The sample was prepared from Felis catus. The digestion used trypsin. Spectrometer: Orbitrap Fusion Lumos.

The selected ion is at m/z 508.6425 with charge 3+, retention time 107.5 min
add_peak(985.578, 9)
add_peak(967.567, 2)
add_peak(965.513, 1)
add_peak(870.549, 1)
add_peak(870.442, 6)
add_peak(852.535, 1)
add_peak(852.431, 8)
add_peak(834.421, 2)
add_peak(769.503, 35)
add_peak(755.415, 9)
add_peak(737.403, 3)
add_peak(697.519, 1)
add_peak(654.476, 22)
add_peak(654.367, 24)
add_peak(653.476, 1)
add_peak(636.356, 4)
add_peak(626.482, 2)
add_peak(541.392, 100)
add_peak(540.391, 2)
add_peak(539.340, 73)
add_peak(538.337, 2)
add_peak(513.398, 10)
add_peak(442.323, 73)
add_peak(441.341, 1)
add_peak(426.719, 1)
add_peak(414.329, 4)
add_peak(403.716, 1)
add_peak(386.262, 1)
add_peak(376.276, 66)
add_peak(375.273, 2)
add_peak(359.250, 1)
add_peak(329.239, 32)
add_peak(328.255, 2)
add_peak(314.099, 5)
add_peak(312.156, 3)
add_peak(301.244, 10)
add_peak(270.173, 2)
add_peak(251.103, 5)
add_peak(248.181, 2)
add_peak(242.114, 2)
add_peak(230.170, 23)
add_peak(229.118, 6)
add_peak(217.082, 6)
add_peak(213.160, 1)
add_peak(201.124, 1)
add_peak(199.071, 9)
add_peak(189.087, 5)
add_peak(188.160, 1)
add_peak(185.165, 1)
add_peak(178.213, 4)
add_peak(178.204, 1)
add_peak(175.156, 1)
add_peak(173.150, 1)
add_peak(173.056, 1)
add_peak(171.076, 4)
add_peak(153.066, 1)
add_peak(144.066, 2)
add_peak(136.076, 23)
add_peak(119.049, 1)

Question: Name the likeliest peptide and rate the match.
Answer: (tmt)-VLVLDTDYK(tmt)
Probability: 99%
Other possibilities: nothing close

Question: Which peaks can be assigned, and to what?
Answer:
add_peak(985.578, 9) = b7
add_peak(967.567, 2) = b7-H2O
add_peak(965.513, 1) = y6-H2O
add_peak(870.549, 1) = b6
add_peak(870.442, 6) = y5
add_peak(852.535, 1) = b6-H2O
add_peak(852.431, 8) = y5-H2O
add_peak(834.421, 2) = ?
add_peak(769.503, 35) = b5
add_peak(755.415, 9) = y4
add_peak(737.403, 3) = y4-H2O
add_peak(697.519, 1) = ?
add_peak(654.476, 22) = b4
add_peak(654.367, 24) = y3
add_peak(653.476, 1) = ?
add_peak(636.356, 4) = y3-H2O
add_peak(626.482, 2) = a4
add_peak(541.392, 100) = b3
add_peak(540.391, 2) = ?
add_peak(539.340, 73) = y2
add_peak(538.337, 2) = ?
add_peak(513.398, 10) = a3
add_peak(442.323, 73) = b2
add_peak(441.341, 1) = ?
add_peak(426.719, 1) = y5-H2O(2+)
add_peak(414.329, 4) = a2
add_peak(403.716, 1) = ?
add_peak(386.262, 1) = ?
add_peak(376.276, 66) = y1
add_peak(375.273, 2) = ?
add_peak(359.250, 1) = y1-NH3
add_peak(329.239, 32) = b1
add_peak(328.255, 2) = ?
add_peak(314.099, 5) = ?
add_peak(312.156, 3) = ?
add_peak(301.244, 10) = a1
add_peak(270.173, 2) = y2(2+)
add_peak(251.103, 5) = ?
add_peak(248.181, 2) = ?
add_peak(242.114, 2) = ?
add_peak(230.170, 23) = whole tag
add_peak(229.118, 6) = int. LD
add_peak(217.082, 6) = int. DT
add_peak(213.160, 1) = int. LV
add_peak(201.124, 1) = int. LD-CO
add_peak(199.071, 9) = int. DT-H2O
add_peak(189.087, 5) = int. DT-CO
add_peak(188.160, 1) = ?
add_peak(185.165, 1) = int. LV-CO
add_peak(178.213, 4) = ?
add_peak(178.204, 1) = ?
add_peak(175.156, 1) = ?
add_peak(173.150, 1) = ?
add_peak(173.056, 1) = ?
add_peak(171.076, 4) = ?
add_peak(153.066, 1) = ?
add_peak(144.066, 2) = ?
add_peak(136.076, 23) = immonium Y
add_peak(119.049, 1) = ?

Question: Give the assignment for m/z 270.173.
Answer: m/z 270.173 is due to y2(2+), that is, the last 2 residues (YK), charge 2+.